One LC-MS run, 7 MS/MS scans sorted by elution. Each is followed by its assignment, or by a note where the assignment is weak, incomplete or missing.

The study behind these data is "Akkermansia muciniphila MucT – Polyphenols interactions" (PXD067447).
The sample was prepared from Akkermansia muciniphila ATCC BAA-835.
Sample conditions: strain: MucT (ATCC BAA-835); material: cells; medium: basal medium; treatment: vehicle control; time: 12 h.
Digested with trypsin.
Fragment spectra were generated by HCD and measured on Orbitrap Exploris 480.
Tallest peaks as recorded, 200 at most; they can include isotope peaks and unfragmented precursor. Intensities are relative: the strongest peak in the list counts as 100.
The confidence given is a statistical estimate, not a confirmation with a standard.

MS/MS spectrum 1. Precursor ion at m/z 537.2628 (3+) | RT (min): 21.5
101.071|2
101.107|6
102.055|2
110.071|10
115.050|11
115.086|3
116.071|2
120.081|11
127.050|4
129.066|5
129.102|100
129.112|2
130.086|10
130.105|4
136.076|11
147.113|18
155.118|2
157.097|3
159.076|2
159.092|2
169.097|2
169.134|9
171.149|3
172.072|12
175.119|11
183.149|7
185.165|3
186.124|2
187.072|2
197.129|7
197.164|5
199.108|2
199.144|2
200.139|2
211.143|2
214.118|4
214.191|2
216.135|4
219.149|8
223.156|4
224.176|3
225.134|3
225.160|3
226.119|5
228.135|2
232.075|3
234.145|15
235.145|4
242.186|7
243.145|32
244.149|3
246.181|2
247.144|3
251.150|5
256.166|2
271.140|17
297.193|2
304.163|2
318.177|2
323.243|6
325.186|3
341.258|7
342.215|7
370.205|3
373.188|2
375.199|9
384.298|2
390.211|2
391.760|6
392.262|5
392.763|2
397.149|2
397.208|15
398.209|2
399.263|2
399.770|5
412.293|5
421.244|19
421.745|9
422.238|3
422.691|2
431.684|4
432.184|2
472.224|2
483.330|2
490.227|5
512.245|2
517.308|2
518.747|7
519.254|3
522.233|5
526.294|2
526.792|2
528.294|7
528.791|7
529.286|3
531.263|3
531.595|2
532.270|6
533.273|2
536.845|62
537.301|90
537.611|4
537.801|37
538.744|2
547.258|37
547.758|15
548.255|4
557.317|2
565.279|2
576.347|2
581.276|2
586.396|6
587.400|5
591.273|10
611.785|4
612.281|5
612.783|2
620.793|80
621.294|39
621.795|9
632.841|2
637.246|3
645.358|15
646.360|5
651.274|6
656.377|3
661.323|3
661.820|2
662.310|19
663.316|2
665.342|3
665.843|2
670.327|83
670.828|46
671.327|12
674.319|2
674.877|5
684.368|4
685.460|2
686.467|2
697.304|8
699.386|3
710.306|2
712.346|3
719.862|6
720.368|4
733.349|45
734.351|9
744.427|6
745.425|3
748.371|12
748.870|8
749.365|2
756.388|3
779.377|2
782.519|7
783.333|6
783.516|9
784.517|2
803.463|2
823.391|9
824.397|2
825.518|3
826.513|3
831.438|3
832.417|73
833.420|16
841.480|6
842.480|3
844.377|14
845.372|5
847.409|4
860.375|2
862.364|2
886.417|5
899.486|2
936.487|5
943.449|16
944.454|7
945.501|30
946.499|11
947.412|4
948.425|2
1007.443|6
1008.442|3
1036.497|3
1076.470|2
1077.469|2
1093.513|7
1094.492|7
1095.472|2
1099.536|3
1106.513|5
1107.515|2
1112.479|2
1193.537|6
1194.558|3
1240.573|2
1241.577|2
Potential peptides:
- GGIAAM(+15.99)GQDLGVDFSR (75%)
- none of these (25%)
What each peak is: Imm-Q 101.071 | b2 115.050 | Imm-F 120.081 | Imm-R 129.112 | y1 175.119 | a3 200.139 | b3 228.135 | b5 370.205 | y7 2+ 397.208 | y9 2+ 518.747 | p-H2O 3+ 531.263 | p-H2O 3+ isotope 531.595 | y10 2+ 547.258 | y10 2+ isotope 547.758 | y10 2+ 2nd isotope 548.255 | y11-H2O 2+ 611.785 | y11-NH3 2+ 612.281 | y11-NH3 2+ isotope 612.783 | y11 2+ 620.793 | y11 2+ isotope 621.294 | y11 2+ 2nd isotope 621.795 | y6-H2O 662.310 | y6-H2O isotope 663.316 | y14 2+ 748.371 | y14 2+ isotope 748.870 | y9 1036.497 | y10-NH3 1076.470 | y10-NH3 isotope 1077.469 | y10 1093.513 | y11 1240.573 | y11 isotope 1241.577

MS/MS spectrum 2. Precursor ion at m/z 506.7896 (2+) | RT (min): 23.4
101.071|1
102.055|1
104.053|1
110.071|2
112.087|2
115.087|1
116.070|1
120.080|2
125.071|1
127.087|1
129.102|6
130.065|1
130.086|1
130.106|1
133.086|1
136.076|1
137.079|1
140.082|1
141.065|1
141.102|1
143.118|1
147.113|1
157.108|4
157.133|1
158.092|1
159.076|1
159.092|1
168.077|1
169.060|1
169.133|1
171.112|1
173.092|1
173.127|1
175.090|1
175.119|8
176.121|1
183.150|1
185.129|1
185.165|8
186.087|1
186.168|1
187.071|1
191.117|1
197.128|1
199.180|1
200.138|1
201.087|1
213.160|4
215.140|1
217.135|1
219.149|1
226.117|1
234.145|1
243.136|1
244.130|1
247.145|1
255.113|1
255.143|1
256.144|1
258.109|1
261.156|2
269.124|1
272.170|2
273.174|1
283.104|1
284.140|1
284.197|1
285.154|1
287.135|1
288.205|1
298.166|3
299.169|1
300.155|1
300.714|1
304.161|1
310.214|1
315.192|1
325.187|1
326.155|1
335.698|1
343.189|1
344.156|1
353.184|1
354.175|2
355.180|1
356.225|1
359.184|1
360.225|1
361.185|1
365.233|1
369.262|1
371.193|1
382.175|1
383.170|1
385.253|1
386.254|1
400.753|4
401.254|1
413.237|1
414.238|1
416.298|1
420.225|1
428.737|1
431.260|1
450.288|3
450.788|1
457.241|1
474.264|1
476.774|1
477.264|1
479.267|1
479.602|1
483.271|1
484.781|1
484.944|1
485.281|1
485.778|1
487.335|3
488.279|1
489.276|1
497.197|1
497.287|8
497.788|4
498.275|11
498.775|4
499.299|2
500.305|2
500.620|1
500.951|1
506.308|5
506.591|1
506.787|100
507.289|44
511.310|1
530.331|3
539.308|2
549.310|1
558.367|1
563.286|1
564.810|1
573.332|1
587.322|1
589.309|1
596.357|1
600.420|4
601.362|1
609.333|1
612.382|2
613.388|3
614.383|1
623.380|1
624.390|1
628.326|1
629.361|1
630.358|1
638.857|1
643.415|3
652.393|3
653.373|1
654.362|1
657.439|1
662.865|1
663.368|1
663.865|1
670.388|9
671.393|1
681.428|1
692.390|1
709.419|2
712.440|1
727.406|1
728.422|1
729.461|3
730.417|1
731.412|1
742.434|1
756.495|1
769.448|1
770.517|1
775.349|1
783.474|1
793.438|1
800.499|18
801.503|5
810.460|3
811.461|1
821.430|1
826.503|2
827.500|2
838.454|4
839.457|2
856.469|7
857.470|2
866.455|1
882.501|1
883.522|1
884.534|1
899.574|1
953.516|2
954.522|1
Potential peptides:
- RWPVLGER (99%)
What each peak is: Imm-E 102.055 | Imm-R-NH3 112.087 | y1-H2O 157.108 | y1-NH3 158.092 | Imm-W 159.092 | y1 175.119 | y1 isotope 176.121 | b4-H2O 2+ 261.156 | y2-NH3 287.135 | internal LGE 300.155 | y2 304.161 | internal PVL 310.214 | a2 315.192 | y6 2+ 335.698 | b2 343.189 | y3-NH3 344.156 | y3 361.185 | y7-NH3 2+ 420.225 | y7 2+ 428.737 | y4-NH3 457.241 | y4 474.264 | p-NH3 2+ 498.275 | p-NH3 2+ isotope 498.775 | p 2+ 506.787 | p 2+ isotope 507.289 | a4 511.310 | b4 539.308 | y5 573.332 | b5 652.393 | y6 670.388 | y6 isotope 671.393 | b6-NH3 692.390 | b6 709.419 | a7 810.460 | a7 isotope 811.461 | b7-NH3 821.430 | b7 838.454 | b7 isotope 839.457 | y7 856.469 | y7 isotope 857.470
Likely co-fragmented peptide: LVAELAKLR (2+), giving b2 213.160 | b3 284.197 | y2 288.205 | b4 413.237 | y3 416.298 | y4 487.335 | y5 600.420 | y6 729.461 | y7 800.499

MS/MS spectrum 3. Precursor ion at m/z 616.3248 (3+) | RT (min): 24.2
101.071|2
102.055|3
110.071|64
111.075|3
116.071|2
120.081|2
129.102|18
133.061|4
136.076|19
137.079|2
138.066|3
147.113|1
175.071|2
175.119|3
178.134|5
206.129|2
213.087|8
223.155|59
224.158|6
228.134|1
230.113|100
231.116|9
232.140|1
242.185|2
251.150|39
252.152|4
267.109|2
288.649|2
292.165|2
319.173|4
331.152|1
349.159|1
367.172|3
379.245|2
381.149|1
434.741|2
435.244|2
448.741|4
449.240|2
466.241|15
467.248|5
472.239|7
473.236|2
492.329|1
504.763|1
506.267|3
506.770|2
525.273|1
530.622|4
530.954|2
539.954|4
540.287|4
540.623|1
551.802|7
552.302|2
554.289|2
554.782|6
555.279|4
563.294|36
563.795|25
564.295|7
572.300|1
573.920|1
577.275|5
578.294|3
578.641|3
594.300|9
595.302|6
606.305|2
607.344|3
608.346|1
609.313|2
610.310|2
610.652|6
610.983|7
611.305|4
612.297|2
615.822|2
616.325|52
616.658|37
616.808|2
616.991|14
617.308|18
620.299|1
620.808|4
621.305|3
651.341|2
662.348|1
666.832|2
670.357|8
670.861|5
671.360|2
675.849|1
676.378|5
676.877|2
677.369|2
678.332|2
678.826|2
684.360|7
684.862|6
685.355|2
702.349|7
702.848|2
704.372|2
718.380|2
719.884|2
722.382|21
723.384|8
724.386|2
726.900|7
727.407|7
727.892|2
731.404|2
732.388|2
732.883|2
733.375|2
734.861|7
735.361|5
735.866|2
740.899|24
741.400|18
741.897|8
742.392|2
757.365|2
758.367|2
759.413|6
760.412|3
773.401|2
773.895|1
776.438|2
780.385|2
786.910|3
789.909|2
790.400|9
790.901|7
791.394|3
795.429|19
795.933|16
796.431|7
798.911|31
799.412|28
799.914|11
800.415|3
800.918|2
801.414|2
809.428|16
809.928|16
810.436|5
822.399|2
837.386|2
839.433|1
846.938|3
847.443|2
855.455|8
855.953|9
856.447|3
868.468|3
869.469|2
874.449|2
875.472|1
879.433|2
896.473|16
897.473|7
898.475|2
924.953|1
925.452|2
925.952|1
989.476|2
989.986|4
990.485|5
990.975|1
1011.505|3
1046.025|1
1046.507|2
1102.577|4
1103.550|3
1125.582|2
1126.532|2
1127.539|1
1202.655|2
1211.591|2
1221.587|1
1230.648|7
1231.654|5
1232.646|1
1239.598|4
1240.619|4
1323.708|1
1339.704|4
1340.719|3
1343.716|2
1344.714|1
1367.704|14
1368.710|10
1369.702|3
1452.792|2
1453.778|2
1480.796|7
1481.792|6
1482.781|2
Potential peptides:
- HIKLDDFRVINEHPN (99%)
What each peak is: Imm-E 102.055 | Imm-H 110.071 | Imm-H isotope 111.075 | Imm-F 120.081 | y1 133.061 | y2-NH3 213.087 | a2 223.155 | a2 isotope 224.158 | internal IN 228.134 | y2 230.113 | y2 isotope 231.116 | internal IK 242.185 | b2 251.150 | b2 isotope 252.152 | internal EH 267.109 | y3-H2O 349.159 | y3 367.172 | b3 379.245 | internal NEH 381.149 | internal KLDD 472.239 | b4 492.329 | b8-NH3 2+ 504.763 | y9-H2O 2+ 554.289 | y9-NH3 2+ 554.782 | y9-NH3 2+ isotope 555.279 | y9 2+ 563.294 | y9 2+ isotope 563.795 | y9 2+ 2nd isotope 564.295 | p-NH3 3+ 610.652 | p-NH3 3+ isotope 610.983 | y10-NH3 2+ 612.297 | p 3+ 616.325 | p 3+ isotope 616.658 | p 3+ 2nd isotope 616.991 | y10 2+ 620.808 | y10 2+ isotope 621.305 | b11 2+ 676.378 | b11 2+ isotope 676.877 | b6-H2O 704.372 | b6 722.382 | b6 isotope 723.384 | b6 2nd isotope 724.386 | b12-NH3 2+ 732.388 | b12-NH3 2+ isotope 732.883 | y12 2+ 734.861 | y12 2+ isotope 735.361 | y12 2+ 2nd isotope 735.866 | b12 2+ 740.899 | b12 2+ isotope 741.400 | b12 2+ 2nd isotope 741.897 | b12 2+ 3rd isotope 742.392 | y13-H2O 2+ 789.909 | y13-NH3 2+ 790.400 | y13-NH3 2+ isotope 790.901 | y13 2+ 798.911 | y13 2+ isotope 799.412 | y13 2+ 2nd isotope 799.914 | y13 2+ 3rd isotope 800.415 | b13 2+ 809.428 | b13 2+ isotope 809.928 | b13 2+ 2nd isotope 810.436 | y14-NH3 2+ 846.938 | y14-NH3 2+ isotope 847.443 | y14 2+ 855.455 | y14 2+ isotope 855.953 | y9 1125.582 | y10 1240.619 | a12 1452.792 | b12 1480.796 | b12 isotope 1481.792
Likely co-fragmented peptide: YKESQKDNGGIKESLNGELNNYQFSGR (5+), giving y1 175.119 | y2 232.140 | b2 292.165 | y3 319.173 | y4 466.241 | y5 594.300 | y6 757.365

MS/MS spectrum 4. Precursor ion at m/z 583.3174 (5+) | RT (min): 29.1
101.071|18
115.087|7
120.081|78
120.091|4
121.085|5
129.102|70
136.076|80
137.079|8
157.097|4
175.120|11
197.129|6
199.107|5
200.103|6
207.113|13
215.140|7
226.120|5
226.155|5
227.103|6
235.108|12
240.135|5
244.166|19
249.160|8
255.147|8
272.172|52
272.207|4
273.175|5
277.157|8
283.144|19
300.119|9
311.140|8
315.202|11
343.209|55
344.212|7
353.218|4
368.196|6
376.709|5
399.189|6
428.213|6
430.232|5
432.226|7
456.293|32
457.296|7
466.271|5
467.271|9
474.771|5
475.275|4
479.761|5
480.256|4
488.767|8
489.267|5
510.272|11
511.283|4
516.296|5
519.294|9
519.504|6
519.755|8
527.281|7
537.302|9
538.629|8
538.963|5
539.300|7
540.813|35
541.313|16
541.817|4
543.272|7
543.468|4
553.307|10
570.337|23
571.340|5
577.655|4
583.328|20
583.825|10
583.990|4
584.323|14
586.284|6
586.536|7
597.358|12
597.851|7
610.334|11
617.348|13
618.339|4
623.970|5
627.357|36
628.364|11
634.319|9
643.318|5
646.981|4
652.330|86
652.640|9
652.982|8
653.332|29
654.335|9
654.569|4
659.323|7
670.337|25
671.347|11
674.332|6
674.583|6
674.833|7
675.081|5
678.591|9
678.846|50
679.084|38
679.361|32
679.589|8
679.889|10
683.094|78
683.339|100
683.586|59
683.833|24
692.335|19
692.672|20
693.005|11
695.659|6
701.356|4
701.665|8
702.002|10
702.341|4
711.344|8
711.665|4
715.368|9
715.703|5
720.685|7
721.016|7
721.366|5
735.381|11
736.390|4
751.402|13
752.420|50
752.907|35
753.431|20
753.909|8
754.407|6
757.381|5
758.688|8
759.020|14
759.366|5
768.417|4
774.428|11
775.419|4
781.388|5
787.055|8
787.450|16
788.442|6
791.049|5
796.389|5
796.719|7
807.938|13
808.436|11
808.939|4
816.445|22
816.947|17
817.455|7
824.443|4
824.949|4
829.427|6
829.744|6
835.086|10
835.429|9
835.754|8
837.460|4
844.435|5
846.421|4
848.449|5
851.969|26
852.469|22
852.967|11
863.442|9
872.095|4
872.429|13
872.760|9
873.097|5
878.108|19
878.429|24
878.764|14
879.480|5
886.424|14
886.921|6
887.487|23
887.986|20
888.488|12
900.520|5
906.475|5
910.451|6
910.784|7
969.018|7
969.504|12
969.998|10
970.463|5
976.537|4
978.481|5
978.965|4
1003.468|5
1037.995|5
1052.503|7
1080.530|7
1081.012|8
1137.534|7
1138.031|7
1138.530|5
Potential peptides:
- FYKAPQQLYAAQFYIPRTPAKDAPK (99%)
What each peak is: Imm-Q 101.071 | Imm-F 120.081 | Imm-F isotope 121.085 | y1-H2O 129.102 | Imm-Y 136.076 | Imm-Y isotope 137.079 | y2-H2O 226.155 | y2 244.166 | a2 283.144 | b2 311.140 | y3 315.202 | b6 2+ 368.196 | y4 430.232 | b7 2+ 432.226 | b8-H2O 2+ 479.761 | b8-NH3 2+ 480.256 | b8 2+ 488.767 | b8 2+ isotope 489.267 | b4 510.272 | y10 2+ 540.813 | y10 2+ isotope 541.313 | y10 2+ 2nd isotope 541.817 | y11 2+ 597.358 | b6 735.381 | b6 isotope 736.390 | y13 2+ 752.420 | y14-NH3 2+ 807.938 | y14-NH3 2+ isotope 808.436 | y14-NH3 2+ 2nd isotope 808.939 | y14 2+ 816.445 | y14 2+ isotope 816.947 | y14 2+ 2nd isotope 817.455 | b7-NH3 846.421 | y15 2+ 851.969 | y15 2+ isotope 852.469 | y15 2+ 2nd isotope 852.967 | b7 863.442 | y16 2+ 887.487 | y16 2+ isotope 887.986 | y16 2+ 2nd isotope 888.488 | y17 2+ 969.018

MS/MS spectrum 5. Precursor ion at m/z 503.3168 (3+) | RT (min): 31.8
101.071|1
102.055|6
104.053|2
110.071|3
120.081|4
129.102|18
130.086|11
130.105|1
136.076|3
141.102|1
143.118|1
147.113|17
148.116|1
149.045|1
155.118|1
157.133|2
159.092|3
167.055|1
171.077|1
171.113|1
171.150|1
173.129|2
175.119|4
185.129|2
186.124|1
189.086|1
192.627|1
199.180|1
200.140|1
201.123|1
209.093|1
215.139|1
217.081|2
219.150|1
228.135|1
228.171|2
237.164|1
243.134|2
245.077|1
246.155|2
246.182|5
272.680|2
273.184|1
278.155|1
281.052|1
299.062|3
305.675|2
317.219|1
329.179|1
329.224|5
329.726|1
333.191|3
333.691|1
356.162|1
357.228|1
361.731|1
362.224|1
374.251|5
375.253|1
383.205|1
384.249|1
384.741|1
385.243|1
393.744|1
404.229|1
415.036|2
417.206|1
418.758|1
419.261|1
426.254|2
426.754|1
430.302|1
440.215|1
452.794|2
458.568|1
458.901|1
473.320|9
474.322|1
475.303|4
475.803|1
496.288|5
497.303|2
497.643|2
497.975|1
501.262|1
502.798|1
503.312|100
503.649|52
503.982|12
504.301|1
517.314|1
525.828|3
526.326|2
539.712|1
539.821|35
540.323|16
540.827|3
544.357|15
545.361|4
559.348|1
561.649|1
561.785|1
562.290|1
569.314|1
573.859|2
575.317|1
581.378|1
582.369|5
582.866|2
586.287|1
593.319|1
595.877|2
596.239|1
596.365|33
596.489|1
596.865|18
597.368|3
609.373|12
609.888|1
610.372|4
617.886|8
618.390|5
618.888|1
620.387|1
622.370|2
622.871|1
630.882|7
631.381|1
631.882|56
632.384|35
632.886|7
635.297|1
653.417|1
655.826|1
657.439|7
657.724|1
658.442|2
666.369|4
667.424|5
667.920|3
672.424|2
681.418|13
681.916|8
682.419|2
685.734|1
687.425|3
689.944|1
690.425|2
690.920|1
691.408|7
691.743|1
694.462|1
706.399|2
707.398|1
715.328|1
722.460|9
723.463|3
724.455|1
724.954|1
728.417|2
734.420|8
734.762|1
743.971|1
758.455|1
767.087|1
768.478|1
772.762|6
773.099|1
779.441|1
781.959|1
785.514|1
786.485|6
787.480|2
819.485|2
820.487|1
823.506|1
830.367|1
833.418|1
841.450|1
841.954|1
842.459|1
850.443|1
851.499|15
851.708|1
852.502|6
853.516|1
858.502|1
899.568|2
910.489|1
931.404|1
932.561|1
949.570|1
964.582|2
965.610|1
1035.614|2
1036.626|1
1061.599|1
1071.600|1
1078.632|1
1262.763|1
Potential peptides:
- ARRPELLLELAVK (99%)
What each peak is: Imm-E 102.055 | y1-H2O 129.102 | y1-NH3 130.086 | y1-H2O isotope 130.105 | internal AV-CO 143.118 | y1 147.113 | y1 isotope 148.116 | internal LA-CO 157.133 | internal AV 171.113 | internal LA 185.129 | b3 2+ 192.627 | internal EL-CO 215.139 | y2-H2O 228.171 | internal EL 243.134 | y2 246.182 | b5 2+ 305.675 | y3 317.219 | internal RPE 383.205 | b3 384.249 | b7 2+ 418.758 | b7 2+ isotope 419.261 | y4 430.302 | b8 2+ 475.303 | b8 2+ isotope 475.803 | internal RPEL 496.288 | p 3+ 503.312 | p 3+ isotope 503.649 | p 3+ 2nd isotope 503.982 | b9 2+ 539.821 | b9 2+ isotope 540.323 | b9 2+ 2nd isotope 540.827 | y5 559.348 | b5-NH3 593.319 | b10 2+ 596.365 | b10 2+ isotope 596.865 | b10 2+ 2nd isotope 597.368 | b11 2+ 631.882 | b11 2+ isotope 632.384 | b11 2+ 2nd isotope 632.886 | y6 672.424 | b12 2+ 681.418 | b12 2+ isotope 681.916 | b12 2+ 2nd isotope 682.419 | b6-NH3 706.399 | b6-NH3 isotope 707.398 | y7 785.514 | b7-NH3 819.485 | b7-NH3 isotope 820.487 | b8-NH3 932.561 | b9 1078.632 | b11 1262.763

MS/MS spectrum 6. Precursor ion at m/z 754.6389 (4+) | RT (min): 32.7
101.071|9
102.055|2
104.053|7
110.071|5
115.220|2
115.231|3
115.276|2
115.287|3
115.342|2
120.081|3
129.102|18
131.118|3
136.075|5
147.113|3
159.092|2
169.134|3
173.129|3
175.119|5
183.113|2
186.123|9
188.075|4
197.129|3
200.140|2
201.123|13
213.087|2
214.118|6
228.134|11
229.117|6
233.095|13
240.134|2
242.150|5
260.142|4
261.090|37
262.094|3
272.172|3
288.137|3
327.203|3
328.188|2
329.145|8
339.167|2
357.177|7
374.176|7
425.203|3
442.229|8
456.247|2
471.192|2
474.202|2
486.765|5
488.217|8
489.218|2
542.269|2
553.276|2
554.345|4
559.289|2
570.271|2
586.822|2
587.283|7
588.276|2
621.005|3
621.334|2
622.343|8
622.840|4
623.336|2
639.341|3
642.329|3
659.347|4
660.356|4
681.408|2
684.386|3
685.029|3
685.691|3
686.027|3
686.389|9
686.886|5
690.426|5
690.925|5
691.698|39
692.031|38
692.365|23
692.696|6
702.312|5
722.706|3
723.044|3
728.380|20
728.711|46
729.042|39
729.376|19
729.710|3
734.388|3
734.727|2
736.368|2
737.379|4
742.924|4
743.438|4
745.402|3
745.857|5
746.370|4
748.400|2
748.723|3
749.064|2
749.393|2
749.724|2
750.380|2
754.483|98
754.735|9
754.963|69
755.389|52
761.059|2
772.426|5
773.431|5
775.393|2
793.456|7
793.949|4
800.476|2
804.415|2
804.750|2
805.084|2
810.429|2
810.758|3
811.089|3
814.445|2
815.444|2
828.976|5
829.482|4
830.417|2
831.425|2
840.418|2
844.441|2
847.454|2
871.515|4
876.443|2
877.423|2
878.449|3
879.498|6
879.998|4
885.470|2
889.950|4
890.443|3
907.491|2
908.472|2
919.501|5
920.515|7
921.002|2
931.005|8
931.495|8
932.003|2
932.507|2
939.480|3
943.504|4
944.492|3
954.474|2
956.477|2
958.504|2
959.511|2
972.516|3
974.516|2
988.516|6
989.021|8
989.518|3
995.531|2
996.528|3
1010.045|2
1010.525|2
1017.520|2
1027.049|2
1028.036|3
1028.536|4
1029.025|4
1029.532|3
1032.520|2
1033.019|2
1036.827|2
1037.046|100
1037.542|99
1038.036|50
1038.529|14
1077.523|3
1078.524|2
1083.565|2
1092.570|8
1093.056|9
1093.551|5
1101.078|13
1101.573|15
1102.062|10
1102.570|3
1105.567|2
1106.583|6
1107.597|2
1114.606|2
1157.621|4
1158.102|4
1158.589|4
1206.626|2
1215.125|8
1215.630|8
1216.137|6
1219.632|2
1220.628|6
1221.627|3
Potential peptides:
- MEINVDIQPDCTATLKASIPAETTAARR (99%)
What each peak is: Imm-Q 101.071 | Imm-E 102.055 | Imm-M 104.053 | internal SI-CO 173.129 | y1 175.119 | internal SI-H2O 183.113 | internal NV-CO 186.123 | internal KA 200.140 | internal SI 201.123 | internal PD 213.087 | internal NV 214.118 | internal IN 228.134 | internal DI 229.117 | a2 233.095 | internal IQ 242.150 | b2 261.090 | b2 isotope 262.094 | internal INV 327.203 | internal VDI 328.188 | internal NVD 329.145 | internal EIN-H2O 339.167 | internal EIN 357.177 | b3 374.176 | internal INVD 442.229 | internal EINV 456.247 | b4-NH3 471.192 | y9 2+ 486.765 | b4 488.217 | b4 isotope 489.218 | a5 559.289 | y11 2+ 586.822 | b5 587.283 | y18 3+ 621.005 | y18 3+ isotope 621.334 | y12 2+ 622.343 | y12 2+ isotope 622.840 | y12 2+ 2nd isotope 623.336 | y19 3+ 659.347 | y13 2+ 686.389 | y13 2+ isotope 686.886 | y20 3+ 691.698 | y20 3+ isotope 692.031 | y20 3+ 2nd isotope 692.365 | y20 3+ 3rd isotope 692.696 | b6 702.312 | y21 3+ 734.388 | y21 3+ isotope 734.727 | y14 2+ 742.924 | p-NH3 4+ 750.380 | y15 2+ 793.456 | y23 3+ 810.429 | y23 3+ isotope 810.758 | y23 3+ 2nd isotope 811.089 | y16 2+ 828.976 | y16 2+ isotope 829.482 | y17 2+ 879.498 | y17 2+ isotope 879.998 | y18 2+ 931.005 | y9 972.516 | y19 2+ 988.516 | y19 2+ isotope 989.021 | y19 2+ 2nd isotope 989.518 | y20-H2O 2+ 1028.036 | y20-H2O 2+ isotope 1028.536 | y20 2+ 1037.046 | y20 2+ isotope 1037.542 | y20 2+ 2nd isotope 1038.036 | y21-NH3 2+ 1092.570 | y21 2+ 1101.078 | y21 2+ isotope 1101.573 | y22 2+ 1157.621 | y23-NH3 2+ 1206.626 | y23 2+ 1215.125 | y23 2+ isotope 1215.630 | y23 2+ 2nd isotope 1216.137

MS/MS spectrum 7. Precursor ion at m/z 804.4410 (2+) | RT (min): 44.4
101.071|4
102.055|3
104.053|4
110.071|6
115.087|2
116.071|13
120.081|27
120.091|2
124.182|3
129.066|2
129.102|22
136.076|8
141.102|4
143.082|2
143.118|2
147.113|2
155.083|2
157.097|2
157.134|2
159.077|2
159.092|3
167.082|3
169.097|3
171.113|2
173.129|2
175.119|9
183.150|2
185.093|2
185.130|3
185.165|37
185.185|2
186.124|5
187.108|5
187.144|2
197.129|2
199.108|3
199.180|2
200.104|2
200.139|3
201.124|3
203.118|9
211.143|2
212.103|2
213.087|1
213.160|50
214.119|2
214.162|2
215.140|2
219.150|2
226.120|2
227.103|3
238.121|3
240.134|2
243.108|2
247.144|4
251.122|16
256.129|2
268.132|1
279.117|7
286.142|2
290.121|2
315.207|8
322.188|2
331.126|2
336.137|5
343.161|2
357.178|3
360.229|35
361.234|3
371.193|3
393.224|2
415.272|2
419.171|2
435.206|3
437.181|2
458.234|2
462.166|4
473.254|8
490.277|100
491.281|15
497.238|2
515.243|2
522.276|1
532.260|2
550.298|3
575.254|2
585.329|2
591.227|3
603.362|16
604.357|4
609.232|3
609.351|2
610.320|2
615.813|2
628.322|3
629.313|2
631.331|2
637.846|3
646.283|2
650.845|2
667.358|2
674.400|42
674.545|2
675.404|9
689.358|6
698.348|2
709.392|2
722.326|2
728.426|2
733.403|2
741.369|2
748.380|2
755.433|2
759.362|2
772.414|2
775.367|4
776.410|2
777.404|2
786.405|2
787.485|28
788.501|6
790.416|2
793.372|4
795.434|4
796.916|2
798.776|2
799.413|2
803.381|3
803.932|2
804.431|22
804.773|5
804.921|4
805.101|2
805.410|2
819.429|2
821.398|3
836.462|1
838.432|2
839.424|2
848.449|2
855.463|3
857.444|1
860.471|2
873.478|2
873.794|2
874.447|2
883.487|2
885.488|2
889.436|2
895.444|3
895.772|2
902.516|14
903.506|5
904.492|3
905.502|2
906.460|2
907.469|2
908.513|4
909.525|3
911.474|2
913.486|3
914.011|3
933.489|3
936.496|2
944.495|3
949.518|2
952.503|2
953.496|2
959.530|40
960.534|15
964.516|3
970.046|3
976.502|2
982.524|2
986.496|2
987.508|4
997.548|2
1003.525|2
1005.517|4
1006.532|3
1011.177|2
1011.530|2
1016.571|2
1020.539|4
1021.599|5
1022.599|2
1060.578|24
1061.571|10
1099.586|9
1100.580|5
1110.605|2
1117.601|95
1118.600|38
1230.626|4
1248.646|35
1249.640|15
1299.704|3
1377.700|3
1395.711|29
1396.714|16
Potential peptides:
- IVFMGTGDIAIPAFR (90%)
What each peak is: Imm-M 104.053 | Imm-F 120.081 | internal PA-CO 141.102 | internal IA-CO 157.134 | internal GT 159.077 | internal PA 169.097 | y1 175.119 | internal IP-CO 183.150 | internal IA 185.130 | a2 185.165 | internal IP 211.143 | b2 213.160 | b2 isotope 214.162 | internal VF-CO 219.150 | internal VF 247.144 | internal FM-CO 251.122 | internal FM 279.117 | internal GDI 286.142 | y2 322.188 | internal GTGD 331.126 | internal FMG 336.137 | internal GDIA 357.178 | b3 360.229 | b3 isotope 361.234 | y3 393.224 | internal VFMG 435.206 | b4-H2O 473.254 | y4 490.277 | y4 isotope 491.281 | y10-NH3 2+ 522.276 | y11-H2O 2+ 550.298 | y5 603.362 | y12-H2O 2+ 615.813 | b6-H2O 631.331 | y6 674.400 | y6 isotope 675.404 | y13-H2O 2+ 689.358 | y7 787.485 | p-H2O 2+ 795.434 | p 2+ 804.431 | y8-NH3 885.488 | y8 902.516 | y9 959.530 | y9 isotope 960.534 | b10 1005.517 | y10 1060.578 | y11-H2O 1099.586 | y11-H2O isotope 1100.580 | y11 1117.601 | y11 isotope 1118.600 | y12-H2O 1230.626 | y12 1248.646 | y12 isotope 1249.640 | y13-H2O 1377.700 | y13 1395.711 | y13 isotope 1396.714
Likely co-fragmented peptide: TPRLPETLLYDLDGKLITPSAP (3+), giving y1 116.071 | y2 187.108 | b2 199.108 | y4 371.193 | y6 585.329 | b9 1021.599 | b11 1299.704